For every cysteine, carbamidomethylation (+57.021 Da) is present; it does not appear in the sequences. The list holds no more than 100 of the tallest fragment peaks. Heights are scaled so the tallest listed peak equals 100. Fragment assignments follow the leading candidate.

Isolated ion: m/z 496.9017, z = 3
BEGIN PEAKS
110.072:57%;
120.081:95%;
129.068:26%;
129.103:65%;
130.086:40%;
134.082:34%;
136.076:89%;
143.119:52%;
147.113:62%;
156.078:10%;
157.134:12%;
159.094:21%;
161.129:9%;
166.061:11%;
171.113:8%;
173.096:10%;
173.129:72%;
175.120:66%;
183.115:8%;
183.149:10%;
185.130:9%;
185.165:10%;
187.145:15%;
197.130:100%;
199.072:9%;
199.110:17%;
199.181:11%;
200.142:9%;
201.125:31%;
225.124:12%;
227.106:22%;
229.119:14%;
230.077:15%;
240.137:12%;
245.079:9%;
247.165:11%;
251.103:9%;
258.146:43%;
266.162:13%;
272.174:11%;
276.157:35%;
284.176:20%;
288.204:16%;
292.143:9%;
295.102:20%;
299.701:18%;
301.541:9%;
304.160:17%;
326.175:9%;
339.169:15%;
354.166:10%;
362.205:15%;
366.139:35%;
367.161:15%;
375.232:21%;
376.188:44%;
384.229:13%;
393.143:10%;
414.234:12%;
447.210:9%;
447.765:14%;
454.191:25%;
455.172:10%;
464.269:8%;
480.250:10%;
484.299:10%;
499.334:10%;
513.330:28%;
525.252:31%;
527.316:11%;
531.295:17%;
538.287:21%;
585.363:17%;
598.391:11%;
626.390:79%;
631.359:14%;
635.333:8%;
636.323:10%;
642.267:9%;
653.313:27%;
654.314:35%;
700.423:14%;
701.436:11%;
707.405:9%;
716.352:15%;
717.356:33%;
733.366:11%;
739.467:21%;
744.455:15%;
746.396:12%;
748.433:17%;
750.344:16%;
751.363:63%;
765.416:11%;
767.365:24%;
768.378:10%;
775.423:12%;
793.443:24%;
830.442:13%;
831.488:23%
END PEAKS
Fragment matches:
* 147.113 = y1+ +K
* 284.176 = y2+ +H
* 631.359 = y5+ +FTV
* 746.396 = y6+ +D
* 166.061 = b1+ +(+27.99)-H
* 295.102 = b2+ +E
* 366.139 = b3+ +A
* 129.103 = y1-H2O+
* 130.086 = y1-NH3+
* 266.162 = y2-H2O+
* 653.313 = y11-H2O++
* 110.072 = immonium H
* 120.081 = immonium F
Peptide: (+27.99)-HEAFETDFTVHK [medium]

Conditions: The analysed material came from Homo sapiens. The sample was digested using trypsin. The mass spectrometer used was Q Exactive HF, with HCD as the fragmentation method.